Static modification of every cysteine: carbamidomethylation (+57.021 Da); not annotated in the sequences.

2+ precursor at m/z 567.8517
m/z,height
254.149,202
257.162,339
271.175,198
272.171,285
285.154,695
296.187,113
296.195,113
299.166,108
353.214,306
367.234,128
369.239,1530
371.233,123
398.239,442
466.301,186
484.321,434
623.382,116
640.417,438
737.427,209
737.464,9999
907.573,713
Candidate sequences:
* GAVGIPGVIVPR, 99%
Modifications: none
Theoretical neutral mass: 1133.6921 Da
Error: -2.8 ppm
Explained intensity: 94%
Bond coverage: 7 of 11
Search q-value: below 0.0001
Protein: Beta sliding clamp (dnaN, B8GXP6)
Location: 192-203
Cleavage: one end was not made by the enzyme
Order not shown by the fragments: G1-V3, G7-V8, P11-R12
Assignments: 254.149 is int PGV; 257.162 is a4; 272.171 is y2; 285.154 is b4; 367.234 is int VGIP; 369.239 is y7 2+; 371.233 is y3; 398.239 is b5; 466.301 is int PGVIV; 484.321 is y4; 623.382 is y6-NH3; 640.417 is y6; 737.464 is y7; 907.573 is y9

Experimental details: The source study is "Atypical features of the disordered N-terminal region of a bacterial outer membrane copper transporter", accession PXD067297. This sample is of Caulobacter vibrioides NA1000 origin. Caulobacter vibrioides strains with mutated or truncated PcoB (outer membrane copper transporter) and PcoA were compared by proteomics of periplasmic/outer membrane fractions. The study asks how the PcoB N-terminal domain affects PcoA and PcoB abundance and stability. Periplasmic/OM extraction with Zwittergent, FASP digestion with trypsin or trypsin/Glu-C, nanoElute C18 column, timsTOF Pro PASEF, Mascot search. The sample: strain: NA1000; medium: PYE. The digestion used trypsin. Run on timsTOF Pro.